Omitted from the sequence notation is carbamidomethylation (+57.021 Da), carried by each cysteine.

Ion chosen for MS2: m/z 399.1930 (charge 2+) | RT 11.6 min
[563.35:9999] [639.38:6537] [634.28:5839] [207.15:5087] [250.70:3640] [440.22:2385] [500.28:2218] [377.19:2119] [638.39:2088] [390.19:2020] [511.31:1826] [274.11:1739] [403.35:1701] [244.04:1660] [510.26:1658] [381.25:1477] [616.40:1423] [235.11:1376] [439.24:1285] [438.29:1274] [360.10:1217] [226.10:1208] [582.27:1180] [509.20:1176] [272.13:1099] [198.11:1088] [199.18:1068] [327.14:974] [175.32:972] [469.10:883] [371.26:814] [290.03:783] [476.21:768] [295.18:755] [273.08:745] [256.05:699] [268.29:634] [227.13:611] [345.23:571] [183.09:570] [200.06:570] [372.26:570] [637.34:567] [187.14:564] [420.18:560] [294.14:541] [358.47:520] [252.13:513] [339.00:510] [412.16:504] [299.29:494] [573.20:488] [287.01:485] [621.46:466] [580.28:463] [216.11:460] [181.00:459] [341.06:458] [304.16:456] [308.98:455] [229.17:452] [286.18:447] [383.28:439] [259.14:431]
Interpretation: YASVSDR
How sure: very strong
Mods: none
Calculated monoisotopic mass: 796.3715 Da
Mass error: -0.1 ppm
Intensity explained: 39%
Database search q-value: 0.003
Organism: Mus musculus
Measured neutral mass: 796.371 Da
Ions assigned: 175.32 (y(1)), 207.15 (a(2)), 235.11 (b(2)), 272.13 (y(2)-H2O), 290.03 (y(2)), 294.14 (a(3)), 304.16 (b(3)-H2O), 360.10 (y(3)-NH3), 377.19 (y(3)), 390.19 (parent-H2O^2), 403.35 (b(4)-H2O), 476.21 (y(4)), 563.35 (y(5)), 634.28 (y(6))

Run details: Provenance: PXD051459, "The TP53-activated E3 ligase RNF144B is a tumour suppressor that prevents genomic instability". Origin (species): Mus musculus. Sample conditions: material: oncogene-expressing (E1A, HRas G12V) mouse embryonic fibroblasts; genotype: Rnf144b knockdown (shRNA); medium: DMEM with 10% FBS. Proteins were digested with trypsin. MS instrument: Orbitrap Eclipse | fragmentation: HCD. Fragment m/z values are accurate only to about 0.5.